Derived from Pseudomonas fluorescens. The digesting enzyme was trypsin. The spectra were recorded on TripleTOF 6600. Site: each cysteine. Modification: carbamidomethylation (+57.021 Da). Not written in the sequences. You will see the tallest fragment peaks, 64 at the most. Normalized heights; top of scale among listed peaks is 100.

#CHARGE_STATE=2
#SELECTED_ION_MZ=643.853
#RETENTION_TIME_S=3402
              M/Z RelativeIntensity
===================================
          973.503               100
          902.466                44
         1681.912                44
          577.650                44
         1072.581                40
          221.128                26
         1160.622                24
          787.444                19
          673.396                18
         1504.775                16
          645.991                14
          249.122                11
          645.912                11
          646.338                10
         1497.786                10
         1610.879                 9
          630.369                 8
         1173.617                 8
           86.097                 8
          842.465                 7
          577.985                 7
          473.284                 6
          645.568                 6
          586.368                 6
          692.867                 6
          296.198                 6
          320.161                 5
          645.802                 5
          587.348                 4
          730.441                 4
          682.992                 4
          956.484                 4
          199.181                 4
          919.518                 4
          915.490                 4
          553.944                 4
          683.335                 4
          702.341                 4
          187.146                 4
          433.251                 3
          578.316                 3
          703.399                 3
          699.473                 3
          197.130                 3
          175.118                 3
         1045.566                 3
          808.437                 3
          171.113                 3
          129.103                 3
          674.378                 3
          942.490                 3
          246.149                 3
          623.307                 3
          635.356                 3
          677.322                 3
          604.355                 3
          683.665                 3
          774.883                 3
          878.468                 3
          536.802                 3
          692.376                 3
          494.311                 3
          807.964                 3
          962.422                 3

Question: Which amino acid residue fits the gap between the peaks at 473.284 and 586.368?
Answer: Observed difference: 113.084. Matching residue: leucine or isoleucine (L/I). Residue mass: 113.084.

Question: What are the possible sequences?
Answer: LTVADNSLQVAR
Probability correct: 0.99

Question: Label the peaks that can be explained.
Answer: 86.10 (immonium L/I), 171.11 (internal VA), 175.12 (y1), 187.15 (a2), 197.13 (b2-H2O), 296.20 (b3-H2O), 473.28 (y4), 578.32 (y11-H2O 2+), 586.37 (y5), 673.40 (y6), 683.34 (b7-H2O), 787.44 (y7), 902.47 (y8), 942.49 (b9), 956.48 (y9-NH3), 973.50 (y9), 1072.58 (y10), 1173.62 (y11)

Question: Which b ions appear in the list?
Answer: b9.

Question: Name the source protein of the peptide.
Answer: Putative glutamine transport system permease protein GlnP (C7A10_10220, A0A2T0IDZ1), residues 85 to 96 (other genes whose proteins hold it: 3).

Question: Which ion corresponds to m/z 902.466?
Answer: You are looking at y8 at m/z 902.466, which corresponds to the last 8 residues (DNSLQVAR), charge 1+.

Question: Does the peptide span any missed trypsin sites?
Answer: None were missed.